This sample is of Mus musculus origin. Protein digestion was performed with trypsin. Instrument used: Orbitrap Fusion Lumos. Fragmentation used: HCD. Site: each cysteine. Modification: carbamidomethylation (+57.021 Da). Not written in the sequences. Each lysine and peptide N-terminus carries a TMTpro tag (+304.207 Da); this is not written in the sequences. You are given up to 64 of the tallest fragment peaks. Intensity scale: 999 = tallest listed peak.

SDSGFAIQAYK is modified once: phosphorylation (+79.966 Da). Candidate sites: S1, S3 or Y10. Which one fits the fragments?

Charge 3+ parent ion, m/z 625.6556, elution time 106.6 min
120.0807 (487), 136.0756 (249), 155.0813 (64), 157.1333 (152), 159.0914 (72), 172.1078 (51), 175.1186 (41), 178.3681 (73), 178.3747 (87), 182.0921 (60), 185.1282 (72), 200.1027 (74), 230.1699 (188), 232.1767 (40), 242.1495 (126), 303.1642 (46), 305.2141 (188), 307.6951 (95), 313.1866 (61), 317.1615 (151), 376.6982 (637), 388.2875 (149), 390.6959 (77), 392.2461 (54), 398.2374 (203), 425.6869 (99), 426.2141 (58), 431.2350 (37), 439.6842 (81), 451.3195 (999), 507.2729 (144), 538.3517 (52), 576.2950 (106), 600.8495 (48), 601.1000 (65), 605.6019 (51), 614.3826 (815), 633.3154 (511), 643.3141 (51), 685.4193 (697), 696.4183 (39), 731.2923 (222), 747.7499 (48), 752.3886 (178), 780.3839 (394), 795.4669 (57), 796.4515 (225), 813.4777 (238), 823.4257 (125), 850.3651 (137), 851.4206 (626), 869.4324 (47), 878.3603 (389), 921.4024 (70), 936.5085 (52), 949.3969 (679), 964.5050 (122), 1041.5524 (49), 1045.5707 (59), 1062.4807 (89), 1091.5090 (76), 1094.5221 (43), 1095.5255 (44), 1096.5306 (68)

Compatible with b_1 at 392.2461 and b_2 at 507.2729: S3. Not compatible: S1. The observation of y_2 at 614.3826, y_3 at 685.4193 and b_6 at 949.3969 is consistent with S3 and inconsistent with Y10. Site: S3. Peptide: SDS[Phospho]GFAIQAYK.

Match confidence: very high, 99%
Fragment assignments: 120.08 -> F immonium | 136.08 -> Y immonium | 157.13 -> int(AI-CO) | 172.11 -> int(QA-CO) | 185.13 -> int(AI) | 200.10 -> int(QA) | 242.15 -> int(IQ) | 305.21 -> tag ion | 307.70 -> y_2^2 | 313.19 -> int(AIQ) | 392.25 -> b_1 | 451.32 -> y_1 | 507.27 -> b_2 | 576.30 -> b_3-H3PO4 | 614.38 -> y_2 | 633.32 -> b_4-H3PO4 | 685.42 -> y_3 | 731.29 -> b_4 | 780.38 -> b_5-H3PO4 | 795.47 -> y_4-H2O | 796.45 -> y_4-NH3 | 813.48 -> y_4 | 850.37 -> a_5 | 851.42 -> b_6-H3PO4 | 878.36 -> b_5 | 921.40 -> a_6 | 949.40 -> b_6 | 964.51 -> b_7-H3PO4 | 1062.48 -> b_7